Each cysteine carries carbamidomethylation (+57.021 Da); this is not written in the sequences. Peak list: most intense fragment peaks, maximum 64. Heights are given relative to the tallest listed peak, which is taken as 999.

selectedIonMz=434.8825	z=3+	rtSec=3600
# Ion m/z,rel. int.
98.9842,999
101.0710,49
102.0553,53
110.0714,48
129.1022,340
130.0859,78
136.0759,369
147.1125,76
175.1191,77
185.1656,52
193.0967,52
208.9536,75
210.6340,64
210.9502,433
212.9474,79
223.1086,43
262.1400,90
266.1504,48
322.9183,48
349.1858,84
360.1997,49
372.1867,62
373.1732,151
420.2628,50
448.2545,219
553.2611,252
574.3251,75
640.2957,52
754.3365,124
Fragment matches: y1 (147.1125), y2 (262.1400), y4 (553.2611), y5 (640.2957), y7 (754.3365), b3 (349.1858), b4 (448.2545), y1-18 (129.1022), y1-17 (130.0859), y3-18 (372.1867), y3-17 (373.1732), b5-18^2 (266.1504), a4 (420.2628), imm. Q (101.0710), imm. Y (136.0759)
Assignment: KGYVTGGSYQDK
Match probability: 99%
Mods: none
Calculated monoisotopic mass: 1301.6252 Da
Mass error: +0.4 ppm
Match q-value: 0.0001

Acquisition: This one is from Caenorhabditis elegans. Sample conditions: material: whole animals, neuronal proteins labelled by TurboID; genotype: pkc-1(nj3) loss of function; pan-neuronal TurboID; time: young adult; extract: streptavidin-enriched proteins, total peptides. Digested with trypsin. Tandem mass spectra were obtained on Q Exactive HF by means of HCD fragmentation.